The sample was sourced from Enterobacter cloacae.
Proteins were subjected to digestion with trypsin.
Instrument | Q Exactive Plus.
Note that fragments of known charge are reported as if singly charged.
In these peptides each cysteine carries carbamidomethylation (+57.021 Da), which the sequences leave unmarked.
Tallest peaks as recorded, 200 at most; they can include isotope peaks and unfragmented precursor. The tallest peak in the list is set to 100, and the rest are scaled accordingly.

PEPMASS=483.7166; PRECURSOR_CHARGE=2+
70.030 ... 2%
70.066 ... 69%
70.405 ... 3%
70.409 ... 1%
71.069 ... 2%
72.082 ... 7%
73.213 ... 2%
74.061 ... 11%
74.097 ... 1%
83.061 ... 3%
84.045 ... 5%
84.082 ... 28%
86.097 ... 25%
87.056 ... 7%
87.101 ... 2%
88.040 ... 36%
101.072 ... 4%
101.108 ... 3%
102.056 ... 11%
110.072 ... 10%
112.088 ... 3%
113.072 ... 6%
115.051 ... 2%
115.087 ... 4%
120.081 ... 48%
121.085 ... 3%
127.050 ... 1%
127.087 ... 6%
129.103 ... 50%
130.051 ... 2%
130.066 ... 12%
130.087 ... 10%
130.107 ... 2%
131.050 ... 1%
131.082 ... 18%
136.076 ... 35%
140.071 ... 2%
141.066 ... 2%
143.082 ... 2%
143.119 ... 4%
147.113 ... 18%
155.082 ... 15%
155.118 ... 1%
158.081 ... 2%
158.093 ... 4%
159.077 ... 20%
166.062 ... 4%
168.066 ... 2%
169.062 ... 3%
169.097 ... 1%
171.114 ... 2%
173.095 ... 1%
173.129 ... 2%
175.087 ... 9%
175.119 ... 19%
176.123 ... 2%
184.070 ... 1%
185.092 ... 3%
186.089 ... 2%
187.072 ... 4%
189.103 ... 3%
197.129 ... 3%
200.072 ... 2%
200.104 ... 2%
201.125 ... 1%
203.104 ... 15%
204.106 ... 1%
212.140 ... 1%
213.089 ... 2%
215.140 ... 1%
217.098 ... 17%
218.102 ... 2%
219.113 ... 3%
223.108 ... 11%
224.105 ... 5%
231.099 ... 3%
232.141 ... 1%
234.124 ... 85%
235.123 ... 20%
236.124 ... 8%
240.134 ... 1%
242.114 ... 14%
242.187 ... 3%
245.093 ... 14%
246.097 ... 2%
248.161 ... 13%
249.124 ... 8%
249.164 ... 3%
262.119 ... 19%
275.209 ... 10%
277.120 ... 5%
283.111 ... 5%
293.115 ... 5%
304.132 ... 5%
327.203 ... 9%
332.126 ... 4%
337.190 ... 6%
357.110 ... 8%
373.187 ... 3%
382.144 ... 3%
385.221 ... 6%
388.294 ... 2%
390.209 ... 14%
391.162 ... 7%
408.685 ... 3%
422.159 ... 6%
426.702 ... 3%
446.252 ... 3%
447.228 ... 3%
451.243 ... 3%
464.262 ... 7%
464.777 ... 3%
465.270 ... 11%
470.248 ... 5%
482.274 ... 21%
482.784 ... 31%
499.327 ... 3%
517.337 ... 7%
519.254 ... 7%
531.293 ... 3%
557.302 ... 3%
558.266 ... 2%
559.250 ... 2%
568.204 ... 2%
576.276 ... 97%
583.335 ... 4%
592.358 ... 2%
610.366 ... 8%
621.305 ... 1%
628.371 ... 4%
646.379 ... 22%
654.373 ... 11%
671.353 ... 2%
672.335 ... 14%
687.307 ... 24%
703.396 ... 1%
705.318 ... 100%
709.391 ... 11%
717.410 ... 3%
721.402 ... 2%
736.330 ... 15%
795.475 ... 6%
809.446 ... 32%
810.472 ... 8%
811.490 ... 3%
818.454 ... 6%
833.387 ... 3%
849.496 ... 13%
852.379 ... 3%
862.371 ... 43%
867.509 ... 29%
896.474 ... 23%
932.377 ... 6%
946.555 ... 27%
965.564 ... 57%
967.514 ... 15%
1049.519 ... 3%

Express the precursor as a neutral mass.
Neutral mass = 2 × (m/z − 1.00728) = 965.419 Da.

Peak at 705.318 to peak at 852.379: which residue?
The interval measures 147.061 and matches phenylalanine (F), residue mass 147.068.

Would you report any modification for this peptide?
None to report.

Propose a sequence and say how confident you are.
{"NFEGENTR": 0.99}

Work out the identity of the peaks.
705.318: y6, 576.276: y5, 234.124: a2, 120.081: F immonium, 687.307: y6-H2O, 262.119: b2, 175.119: y1, 245.093: b2-NH3, 390.209: y3, 74.061: T immonium, 102.056: E immonium, 87.056: a1, 391.162: b3, 519.254: y4, 84.045: E-H2O immonium, 158.093: y1-NH3, 121.085: F immonium 13C, 426.702: y7++, 852.379: y7, 373.187: y3-NH3, 112.088: R-NH3 immonium, 559.250: y5-NH3, 558.266: y5-H2O, 176.123: y1 13C, 246.097: b2-NH3 13C

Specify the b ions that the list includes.
b2 and b3.

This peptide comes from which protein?
tRNA hydroxylation protein P (TUM16652_40980, A0ABD0BVI6), residues 441 to 448; the same sequence is also encoded elsewhere (other genes: 1).